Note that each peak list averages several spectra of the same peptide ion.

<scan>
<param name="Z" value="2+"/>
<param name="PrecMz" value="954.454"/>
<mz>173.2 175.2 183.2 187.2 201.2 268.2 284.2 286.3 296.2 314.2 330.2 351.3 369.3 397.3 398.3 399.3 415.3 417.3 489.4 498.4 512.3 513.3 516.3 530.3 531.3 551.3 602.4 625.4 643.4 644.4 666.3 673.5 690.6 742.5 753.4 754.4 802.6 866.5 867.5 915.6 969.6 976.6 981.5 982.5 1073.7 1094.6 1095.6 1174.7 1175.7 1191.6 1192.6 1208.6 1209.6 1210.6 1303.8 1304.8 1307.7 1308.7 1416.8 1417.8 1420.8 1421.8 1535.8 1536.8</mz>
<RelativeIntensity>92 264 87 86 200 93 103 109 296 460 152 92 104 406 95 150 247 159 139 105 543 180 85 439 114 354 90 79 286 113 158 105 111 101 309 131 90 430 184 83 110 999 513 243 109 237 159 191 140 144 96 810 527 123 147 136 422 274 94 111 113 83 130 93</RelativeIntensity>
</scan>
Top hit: ASLTDLVNLDLSDC[Carbamidomethyl]TDR
Certainty: 99%
Mods: carbamidomethylation on C14 | Formula: C77H130N22O32S | Calculated monoisotopic mass: 1906.8942 Da | Bonds covered: 11 of 16 | Protein: Glutamine synthetase root isozyme 1 (GLN6, P38559) | Location: 2-18 | Taxon: Zea mays
Marked peaks:
175.2 y1
551.3 y4
666.3 y5
753.4 y6
754.4 y6 13C
866.5 y7
867.5 y7 13C
981.5 y8
982.5 y8 13C
1094.6 y9
1095.6 y9 13C
1191.6 y10-NH3
1192.6 y10-NH3 13C
1208.6 y10
1209.6 y10 13C
1307.7 y11
1308.7 y11 13C
1420.8 y12
1421.8 y12 13C
1535.8 y13
1536.8 y13 13C

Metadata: The sample derives from Zea mays. Peptide fragmentation: HCD. Fragment masses are of low resolution, good to about 0.5 m/z.